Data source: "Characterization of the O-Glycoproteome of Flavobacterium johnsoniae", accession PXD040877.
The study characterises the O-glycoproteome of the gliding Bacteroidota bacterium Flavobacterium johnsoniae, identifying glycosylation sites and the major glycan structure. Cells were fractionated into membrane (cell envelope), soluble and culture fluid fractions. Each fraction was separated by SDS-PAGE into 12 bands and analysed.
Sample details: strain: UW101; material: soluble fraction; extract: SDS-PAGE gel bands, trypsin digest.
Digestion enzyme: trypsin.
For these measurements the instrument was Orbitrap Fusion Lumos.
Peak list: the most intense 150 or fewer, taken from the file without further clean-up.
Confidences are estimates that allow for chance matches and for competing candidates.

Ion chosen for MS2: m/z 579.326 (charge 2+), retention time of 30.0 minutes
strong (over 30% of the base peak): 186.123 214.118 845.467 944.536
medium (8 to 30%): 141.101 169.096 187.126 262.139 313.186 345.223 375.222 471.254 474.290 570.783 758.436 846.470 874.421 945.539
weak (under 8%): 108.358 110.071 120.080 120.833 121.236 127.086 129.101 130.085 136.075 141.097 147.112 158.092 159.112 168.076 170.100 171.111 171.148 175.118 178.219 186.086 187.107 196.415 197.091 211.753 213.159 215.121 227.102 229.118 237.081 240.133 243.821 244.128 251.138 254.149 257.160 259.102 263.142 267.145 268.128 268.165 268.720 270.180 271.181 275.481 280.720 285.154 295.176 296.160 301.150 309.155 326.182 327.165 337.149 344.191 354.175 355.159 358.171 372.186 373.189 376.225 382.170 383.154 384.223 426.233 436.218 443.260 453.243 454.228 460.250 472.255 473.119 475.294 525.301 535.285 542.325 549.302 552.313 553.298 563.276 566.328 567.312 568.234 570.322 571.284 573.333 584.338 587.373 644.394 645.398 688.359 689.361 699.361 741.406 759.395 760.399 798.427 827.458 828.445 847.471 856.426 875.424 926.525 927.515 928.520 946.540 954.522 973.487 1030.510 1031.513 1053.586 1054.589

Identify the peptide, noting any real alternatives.
  NVVSNGLVLDK (0.99)

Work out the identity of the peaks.
y1-H2O at 129.101; y1-NH3 at 130.085; y1 at 147.112; internal VS-CO at 159.112; internal VS-H2O at 169.096; internal VS-H2O isotope at 170.100; internal GL at 171.111; a2 at 186.123; internal VS at 187.107; a2 isotope at 187.126; b2-NH3 at 197.091; internal LV at 213.159; b2 at 214.118; b2 isotope at 215.121; internal LD at 229.118; y2-H2O at 244.128; internal SNG at 259.102; y2 at 262.139; y2 isotope at 263.142; internal GLV at 270.180; internal GLV isotope at 271.181; internal NGL at 285.154; b3-H2O at 295.176; b3-NH3 at 296.160; internal VSN at 301.150; b3 at 313.186; internal VSNG at 358.171; internal SNGL at 372.186; internal SNGL isotope at 373.189; y3 at 375.222; y3 isotope at 376.225; internal NGLV at 384.223; y4 at 474.290; y4 isotope at 475.294; precursor-H2O²⁺ at 570.322; y5 at 587.373; y6 at 644.394; y6 isotope at 645.398; y7-NH3 at 741.406; y7 at 758.436; y8-H2O at 827.458; y8-NH3 at 828.445; y8 at 845.467; y8 isotope at 846.470; y8 2nd isotope at 847.471; y9-H2O at 926.525; y9-NH3 at 927.515; y9-NH3 isotope at 928.520; y9 at 944.536; y9 isotope at 945.539; y9 2nd isotope at 946.540

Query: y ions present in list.
y1, y2, y3, y4, y5, y6, y7, y8 and y9.

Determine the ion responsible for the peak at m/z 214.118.
Assignment for m/z 214.118: b2, i.e. the first 2 residues (NV), charge 1+.